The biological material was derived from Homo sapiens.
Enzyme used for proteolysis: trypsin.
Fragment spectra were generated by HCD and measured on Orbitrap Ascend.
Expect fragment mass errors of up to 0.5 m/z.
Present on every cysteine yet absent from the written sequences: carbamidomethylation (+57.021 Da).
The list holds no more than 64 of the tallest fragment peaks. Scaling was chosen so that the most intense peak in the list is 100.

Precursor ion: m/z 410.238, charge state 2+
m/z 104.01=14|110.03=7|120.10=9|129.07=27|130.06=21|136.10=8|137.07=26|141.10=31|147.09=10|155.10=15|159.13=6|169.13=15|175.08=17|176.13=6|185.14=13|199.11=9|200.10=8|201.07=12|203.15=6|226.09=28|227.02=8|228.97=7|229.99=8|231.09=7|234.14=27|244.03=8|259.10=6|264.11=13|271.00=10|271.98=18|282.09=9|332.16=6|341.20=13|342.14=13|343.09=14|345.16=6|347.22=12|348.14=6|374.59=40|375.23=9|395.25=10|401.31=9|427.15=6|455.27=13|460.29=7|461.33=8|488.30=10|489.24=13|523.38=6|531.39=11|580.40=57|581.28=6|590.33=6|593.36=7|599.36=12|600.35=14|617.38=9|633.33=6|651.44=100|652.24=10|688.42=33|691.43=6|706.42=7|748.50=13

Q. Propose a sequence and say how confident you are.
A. APAGQLPR[+10.0083] (99%)

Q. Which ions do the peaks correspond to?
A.
185.14 y1
282.09 y2
395.25 y3
523.38 y4
580.40 y5
651.44 y6
748.50 y7
374.59 y7++
169.13 b2
617.38 b7-H2O
141.10 a2
401.31 p-H2O++
581.28 y5 isotope
652.24 y6 isotope

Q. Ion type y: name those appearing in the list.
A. y1, y2, y3, y4, y5, y6 and y7.

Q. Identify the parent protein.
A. DNA replication licensing factor MCM3 (MCM3, P25205), residues 208 to 215.

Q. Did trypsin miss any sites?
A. No.

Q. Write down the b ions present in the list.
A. b2.